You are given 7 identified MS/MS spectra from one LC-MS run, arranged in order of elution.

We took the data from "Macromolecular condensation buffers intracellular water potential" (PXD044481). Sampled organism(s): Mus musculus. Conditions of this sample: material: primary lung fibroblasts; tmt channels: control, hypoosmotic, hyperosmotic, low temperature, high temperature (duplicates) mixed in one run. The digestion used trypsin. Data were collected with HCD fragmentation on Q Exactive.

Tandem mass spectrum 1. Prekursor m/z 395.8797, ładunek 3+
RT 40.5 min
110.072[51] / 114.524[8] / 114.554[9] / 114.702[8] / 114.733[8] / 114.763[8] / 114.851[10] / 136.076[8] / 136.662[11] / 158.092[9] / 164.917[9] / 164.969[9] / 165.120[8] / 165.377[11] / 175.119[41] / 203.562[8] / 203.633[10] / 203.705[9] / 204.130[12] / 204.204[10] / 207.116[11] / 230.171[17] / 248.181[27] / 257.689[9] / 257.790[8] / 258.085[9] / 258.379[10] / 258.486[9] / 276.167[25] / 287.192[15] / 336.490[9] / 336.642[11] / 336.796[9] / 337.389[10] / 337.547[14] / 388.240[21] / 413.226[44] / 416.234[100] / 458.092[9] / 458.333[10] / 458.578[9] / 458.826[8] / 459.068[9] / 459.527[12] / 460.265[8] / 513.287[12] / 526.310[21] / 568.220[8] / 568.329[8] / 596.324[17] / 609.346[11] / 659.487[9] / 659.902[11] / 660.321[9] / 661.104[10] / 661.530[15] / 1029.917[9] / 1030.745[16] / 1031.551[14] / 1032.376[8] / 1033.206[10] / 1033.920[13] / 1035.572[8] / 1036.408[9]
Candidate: (+229.16)-GEPM(+15.99)LHTR (secure)
Error: -0.2 ppm
Species: Mus musculus
Peak assignments: 110.072 imm. H, 158.092 y_1-NH3, 175.119 y_1, 207.116 y_3++, 230.171 cleaved tag, 276.167 y_2, 287.192 b_1, 388.240 a_2, 413.226 y_3, 416.234 b_2, 513.287 b_3, 526.310 y_4, 596.324 b_4-CH4SO, 609.346 y_5-CH4SO, 660.321 b_4

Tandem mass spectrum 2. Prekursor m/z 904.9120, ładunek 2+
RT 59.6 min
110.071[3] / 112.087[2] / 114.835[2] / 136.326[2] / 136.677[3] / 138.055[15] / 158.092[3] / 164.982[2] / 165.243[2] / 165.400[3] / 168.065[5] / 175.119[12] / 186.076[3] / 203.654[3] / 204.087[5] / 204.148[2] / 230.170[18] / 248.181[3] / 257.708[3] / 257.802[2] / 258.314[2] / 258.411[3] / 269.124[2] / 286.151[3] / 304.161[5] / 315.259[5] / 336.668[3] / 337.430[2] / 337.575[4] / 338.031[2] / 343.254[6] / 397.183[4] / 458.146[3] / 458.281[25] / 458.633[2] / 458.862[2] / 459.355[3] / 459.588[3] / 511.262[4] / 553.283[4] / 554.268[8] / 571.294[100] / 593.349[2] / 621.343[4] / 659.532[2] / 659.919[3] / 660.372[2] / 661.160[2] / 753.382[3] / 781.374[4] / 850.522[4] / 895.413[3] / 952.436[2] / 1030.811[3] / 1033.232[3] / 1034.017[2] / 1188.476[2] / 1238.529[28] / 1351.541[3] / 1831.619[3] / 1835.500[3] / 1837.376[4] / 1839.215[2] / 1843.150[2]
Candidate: (+229.16)-LDYC(+57.02)GGGGGGDPGGGQR (secure)
Error: -0.9 ppm
Species: Mus musculus
Peak assignments: 112.087 imm. R-NH3, 158.092 y_1-NH3, 175.119 y_1, 230.170 cleaved tag, 269.124 internal PGGG, 286.151 y_2-NH3, 315.259 a_1, 343.254 b_1, 397.183 internal PGGGQ, 458.281 b_2, 554.268 y_6-NH3, 571.294 y_6, 593.349 a_3, 621.343 b_3, 753.382 a_4, 781.374 b_4, 895.413 b_6, 952.436 b_7, 1188.476 y_14, 1238.529 b_11, 1351.541 y_15

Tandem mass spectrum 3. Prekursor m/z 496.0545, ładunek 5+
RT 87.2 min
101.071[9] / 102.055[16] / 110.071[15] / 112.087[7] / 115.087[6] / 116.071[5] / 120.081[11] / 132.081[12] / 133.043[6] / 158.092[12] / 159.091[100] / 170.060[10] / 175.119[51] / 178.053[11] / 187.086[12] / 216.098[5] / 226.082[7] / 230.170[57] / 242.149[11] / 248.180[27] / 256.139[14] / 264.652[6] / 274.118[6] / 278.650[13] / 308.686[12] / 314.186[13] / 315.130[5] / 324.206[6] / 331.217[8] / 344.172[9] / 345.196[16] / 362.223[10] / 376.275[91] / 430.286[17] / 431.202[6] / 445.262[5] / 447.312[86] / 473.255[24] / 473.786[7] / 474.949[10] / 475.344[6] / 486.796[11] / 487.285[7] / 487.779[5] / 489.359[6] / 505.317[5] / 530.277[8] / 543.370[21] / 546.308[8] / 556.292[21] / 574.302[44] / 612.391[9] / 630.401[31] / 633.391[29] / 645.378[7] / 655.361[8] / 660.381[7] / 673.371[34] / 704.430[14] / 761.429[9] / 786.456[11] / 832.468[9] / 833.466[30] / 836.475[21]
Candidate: (+229.16)-DQTVIQNTDGNNNEAWAK(+229.16) (secure)
Error: -1.4 ppm
Species: Bos taurus
Peak assignments: 101.071 imm. Q, 102.055 imm. E, 159.091 imm. W, 216.098 internal NT, 230.170 cleaved tag, 242.149 internal IQ, 308.686 y_3-NH3++, 315.130 internal NEA, 345.196 b_1, 376.275 y_1, 430.286 y_2-NH3, 445.262 a_2, 447.312 y_2, 473.255 b_2, 546.308 a_3, 556.292 b_3-H2O, 574.302 b_3, 633.391 y_3, 645.378 a_4, 655.361 b_4-H2O, 673.371 b_4, 704.430 y_4, 786.456 b_5, 833.466 y_5

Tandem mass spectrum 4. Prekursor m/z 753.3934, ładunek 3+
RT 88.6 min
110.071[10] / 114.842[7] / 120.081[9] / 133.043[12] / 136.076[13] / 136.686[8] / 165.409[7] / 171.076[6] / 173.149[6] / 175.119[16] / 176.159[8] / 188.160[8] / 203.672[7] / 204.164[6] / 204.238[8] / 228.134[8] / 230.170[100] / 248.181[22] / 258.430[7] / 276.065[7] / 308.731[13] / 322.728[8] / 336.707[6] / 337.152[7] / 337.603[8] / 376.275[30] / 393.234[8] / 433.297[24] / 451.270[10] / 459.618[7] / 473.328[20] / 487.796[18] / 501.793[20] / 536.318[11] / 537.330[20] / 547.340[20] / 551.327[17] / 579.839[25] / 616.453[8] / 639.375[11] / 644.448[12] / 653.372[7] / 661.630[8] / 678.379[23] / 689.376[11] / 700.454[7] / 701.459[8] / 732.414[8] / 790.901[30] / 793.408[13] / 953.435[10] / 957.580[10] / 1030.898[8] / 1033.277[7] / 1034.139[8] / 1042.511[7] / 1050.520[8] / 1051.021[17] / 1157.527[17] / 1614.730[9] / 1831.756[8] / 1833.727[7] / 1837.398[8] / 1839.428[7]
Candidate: (+229.16)-GK(+229.16)PC(+57.02)TVGFC(+57.02)DMNGK(+229.16) (secure)
Error: -1.9 ppm
Species: Mus musculus
Peak assignments: 120.081 imm. F, 133.043 imm. C(cam), 230.170 cleaved tag, 322.728 b_2++, 376.275 y_1, 433.297 y_2, 451.270 b_4++, 501.793 b_5++, 547.340 y_3, 551.327 b_6++, 579.839 b_7++, 616.453 a_2, 644.448 b_2, 653.372 b_8++, 678.379 y_4, 790.901 b_10++, 793.408 y_5, 953.435 y_6, 1157.527 y_8, 1614.730 y_12

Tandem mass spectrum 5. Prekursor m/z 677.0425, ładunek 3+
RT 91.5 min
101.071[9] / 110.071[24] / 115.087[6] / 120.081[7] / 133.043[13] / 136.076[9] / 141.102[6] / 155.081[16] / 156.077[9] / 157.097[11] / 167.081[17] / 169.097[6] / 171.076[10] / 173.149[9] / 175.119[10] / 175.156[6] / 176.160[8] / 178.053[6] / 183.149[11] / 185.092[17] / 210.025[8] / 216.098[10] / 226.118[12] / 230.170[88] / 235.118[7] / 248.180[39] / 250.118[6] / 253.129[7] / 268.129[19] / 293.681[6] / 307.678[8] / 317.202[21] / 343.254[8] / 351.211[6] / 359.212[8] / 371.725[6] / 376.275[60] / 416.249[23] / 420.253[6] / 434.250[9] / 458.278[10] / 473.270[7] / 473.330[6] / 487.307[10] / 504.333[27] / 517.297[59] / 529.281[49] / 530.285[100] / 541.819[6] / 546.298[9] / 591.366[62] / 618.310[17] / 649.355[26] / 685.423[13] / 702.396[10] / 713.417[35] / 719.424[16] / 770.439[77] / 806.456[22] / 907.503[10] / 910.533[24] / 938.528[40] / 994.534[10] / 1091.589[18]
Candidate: (+229.16)-WTPVGPAPSTSQSQK(+229.16) (secure)
Error: +0.5 ppm
Species: Mus musculus
Peak assignments: 101.071 imm. Q, 141.102 internal PA-CO, 155.081 internal GP, 157.097 internal VG, 167.081 internal PS-H2O, 169.097 internal PA, 185.092 internal PS, 216.098 internal SQ, 226.118 internal GPA, 230.170 cleaved tag, 351.211 y_4-H2O++, 376.275 y_1, 416.249 b_1, 487.307 y_2-NH3, 504.333 y_2, 517.297 b_2, 546.298 y_8++, 591.366 y_3, 685.423 a_4, 702.396 y_4-NH3, 713.417 b_4, 719.424 y_4, 770.439 b_5, 806.456 y_5, 907.503 y_6, 910.533 a_7, 938.528 b_7, 994.534 y_7, 1091.589 y_8

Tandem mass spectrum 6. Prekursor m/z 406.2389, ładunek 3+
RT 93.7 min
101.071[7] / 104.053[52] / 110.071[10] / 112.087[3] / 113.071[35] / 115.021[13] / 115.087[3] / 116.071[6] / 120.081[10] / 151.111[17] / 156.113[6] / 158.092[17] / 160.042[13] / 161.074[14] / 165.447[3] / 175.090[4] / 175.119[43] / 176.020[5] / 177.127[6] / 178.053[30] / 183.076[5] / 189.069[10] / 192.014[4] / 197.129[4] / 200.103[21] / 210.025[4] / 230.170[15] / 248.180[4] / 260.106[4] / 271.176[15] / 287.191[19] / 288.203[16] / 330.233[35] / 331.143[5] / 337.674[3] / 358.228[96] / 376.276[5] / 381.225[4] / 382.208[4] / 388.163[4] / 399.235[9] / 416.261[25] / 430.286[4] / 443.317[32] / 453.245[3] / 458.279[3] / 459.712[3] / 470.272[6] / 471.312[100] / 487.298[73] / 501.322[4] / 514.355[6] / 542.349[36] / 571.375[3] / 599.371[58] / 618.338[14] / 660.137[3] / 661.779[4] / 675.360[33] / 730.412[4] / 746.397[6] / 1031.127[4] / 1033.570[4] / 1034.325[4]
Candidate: (+229.16)-GALAGMAQLR (secure)
Error: -1.0 ppm
Species: Mus musculus
Peak assignments: 101.071 imm. Q, 104.053 imm. M, 112.087 imm. R-NH3, 158.092 y_1-NH3, 161.074 internal GM-CO, 175.119 y_1, 189.069 internal GM, 200.103 internal AQ, 230.170 cleaved tag, 260.106 internal AGM, 271.176 y_2-NH3, 287.191 b_1, 288.203 y_2, 330.233 a_2, 331.143 internal MAQ, 358.228 b_2, 388.163 internal GMAQ, 399.235 y_3-NH3, 416.261 y_3, 443.317 a_3, 470.272 y_4-NH3, 471.312 b_3, 487.298 y_4, 514.355 a_4, 542.349 b_4, 571.375 a_5, 599.371 b_5, 618.338 y_5, 675.360 y_6, 730.412 b_6, 746.397 y_7

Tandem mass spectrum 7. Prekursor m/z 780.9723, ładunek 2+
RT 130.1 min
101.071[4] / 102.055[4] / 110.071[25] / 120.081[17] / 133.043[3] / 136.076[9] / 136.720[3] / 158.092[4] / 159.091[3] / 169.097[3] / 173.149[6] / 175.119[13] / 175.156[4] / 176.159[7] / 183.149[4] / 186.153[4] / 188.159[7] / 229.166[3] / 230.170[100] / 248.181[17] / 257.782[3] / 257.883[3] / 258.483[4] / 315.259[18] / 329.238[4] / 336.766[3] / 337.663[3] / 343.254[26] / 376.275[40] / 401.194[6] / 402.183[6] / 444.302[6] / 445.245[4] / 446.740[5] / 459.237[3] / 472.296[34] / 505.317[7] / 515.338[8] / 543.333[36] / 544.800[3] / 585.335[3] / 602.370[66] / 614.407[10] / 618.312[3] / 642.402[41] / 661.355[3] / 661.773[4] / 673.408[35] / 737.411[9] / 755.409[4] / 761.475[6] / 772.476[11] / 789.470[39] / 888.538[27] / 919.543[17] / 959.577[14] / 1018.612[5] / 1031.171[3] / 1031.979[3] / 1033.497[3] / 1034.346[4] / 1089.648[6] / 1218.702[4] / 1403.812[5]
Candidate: (+229.16)-LEAVFVAPEK(+229.16) (secure)
Error: -1.8 ppm
Species: Mus musculus
Peak assignments: 102.055 imm. E, 120.081 imm. F, 169.097 internal AP, 230.170 cleaved tag, 315.259 a_1, 343.254 b_1, 376.275 y_1, 444.302 a_2, 472.296 b_2, 505.317 y_2, 515.338 a_3, 543.333 b_3, 602.370 y_3, 614.407 a_4, 642.402 b_4, 673.408 y_4, 761.475 a_5, 772.476 y_5, 789.470 b_5, 888.538 b_6, 919.543 y_6, 959.577 b_7, 1018.612 y_7, 1089.648 y_8, 1218.702 y_9